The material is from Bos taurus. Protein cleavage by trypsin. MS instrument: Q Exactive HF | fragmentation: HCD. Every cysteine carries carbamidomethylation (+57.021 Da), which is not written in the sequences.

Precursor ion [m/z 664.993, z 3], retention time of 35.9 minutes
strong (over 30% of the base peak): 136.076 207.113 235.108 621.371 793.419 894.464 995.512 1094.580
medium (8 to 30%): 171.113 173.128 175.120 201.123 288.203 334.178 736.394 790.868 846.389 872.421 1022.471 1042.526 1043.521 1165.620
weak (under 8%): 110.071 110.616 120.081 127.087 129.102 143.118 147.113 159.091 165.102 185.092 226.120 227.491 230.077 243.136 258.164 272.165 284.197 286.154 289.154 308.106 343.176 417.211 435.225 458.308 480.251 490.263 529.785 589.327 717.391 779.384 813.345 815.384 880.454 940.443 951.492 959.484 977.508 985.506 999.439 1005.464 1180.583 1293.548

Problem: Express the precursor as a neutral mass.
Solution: The calculation (m/z − 1.00728) × 3 returns 1991.957 Da.

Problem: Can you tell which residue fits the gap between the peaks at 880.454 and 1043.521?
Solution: A difference of 163.067 is observed; it matches tyrosine (Y), residue mass 163.063.

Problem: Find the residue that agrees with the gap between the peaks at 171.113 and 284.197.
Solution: The residue matching the gap of 113.084 is leucine or isoleucine (L/I), residue mass 113.084.

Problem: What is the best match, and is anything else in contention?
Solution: LGIEPSTDHYYQVSDIR, probability 0.99

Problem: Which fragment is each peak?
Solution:
* 175.12 = y1
* 288.20 = y2
* 490.26 = y4
* 589.33 = y5
* 717.39 = y6
* 880.45 = y7
* 1043.52 = y8
* 1180.58 = y9
* 790.87 = y13(2+)
* 940.44 = y16(2+)
* 171.11 = b2
* 284.20 = b3
* 846.39 = y14-H2O(2+)
* 143.12 = a2
* 110.07 = immonium H
* 136.08 = immonium Y
Further peaks fit a co-eluting peptide: YAVTTGDYGIIR [z=2] - b2 235.11, b3 334.18, b4 435.23, y4 458.31, y5 621.37, y7 793.42, y8 894.46, y9 995.51, y10 1094.58, y11 1165.62